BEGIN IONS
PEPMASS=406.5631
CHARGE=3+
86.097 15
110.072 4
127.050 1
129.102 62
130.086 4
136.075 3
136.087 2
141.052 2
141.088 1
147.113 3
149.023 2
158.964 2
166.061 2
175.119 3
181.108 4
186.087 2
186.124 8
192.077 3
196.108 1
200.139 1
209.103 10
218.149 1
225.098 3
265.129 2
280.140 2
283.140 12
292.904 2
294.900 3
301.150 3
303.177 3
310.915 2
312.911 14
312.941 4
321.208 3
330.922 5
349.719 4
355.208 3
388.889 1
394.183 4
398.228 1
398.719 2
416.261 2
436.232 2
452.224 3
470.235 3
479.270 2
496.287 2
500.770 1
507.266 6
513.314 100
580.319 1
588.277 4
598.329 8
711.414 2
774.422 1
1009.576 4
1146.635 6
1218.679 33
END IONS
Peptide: AHANIIKDHAK
P(correct): 0.99
Also possible: nothing close
PTMs: none
Chemical formula: C53H88N18O15
Theoretical neutral mass: 1216.6677 Da
Precursor error: -0.2 ppm
Explained intensity: 39%
Backbone bonds with an ion: 10 of 10
Protein match: Luciferase-like monooxygenase family protein (NVIE_015060, A0A060HKE5)
Location: 206-216
What each peak is: 86.097 -> imm(L/I); 110.072 -> imm(H); 129.102 -> y1-H2O+; 130.086 -> y1-NH3+; 147.113 -> y1+; 181.108 -> a2+; 200.139 -> y2-H2O+; 209.103 -> b2+; 218.149 -> y2+; 280.140 -> b3+; 355.208 -> y3+; 394.183 -> b4+; 436.232 -> internal-HANI; 452.224 -> y4-H2O+; 470.235 -> y4+; 479.270 -> a5+; 496.287 -> y9-H2O++; 500.770 -> b9++; 507.266 -> b5+; 580.319 -> y5-H2O+; 598.329 -> y5+; 711.414 -> y6+; 1009.576 -> y9+; 1146.635 -> y10+

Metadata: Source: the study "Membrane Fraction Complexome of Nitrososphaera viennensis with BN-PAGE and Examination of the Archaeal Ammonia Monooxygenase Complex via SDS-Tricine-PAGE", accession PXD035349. This sample is of Nitrososphaera viennensis EN76 origin. Conditions of this sample: strain: EN76; material: membrane fraction; medium: freshwater medium with ammonium chloride and pyruvate; setting: continuous bioreactor culture; extract: n-dodecyl-beta-D-maltoside solubilised membrane proteins, gel bands. The peptides come from proteins digested with trypsin. The instrument was Q Exactive HF. Where isotope peaks gave a fragment's charge, it was converted to its singly charged m/z.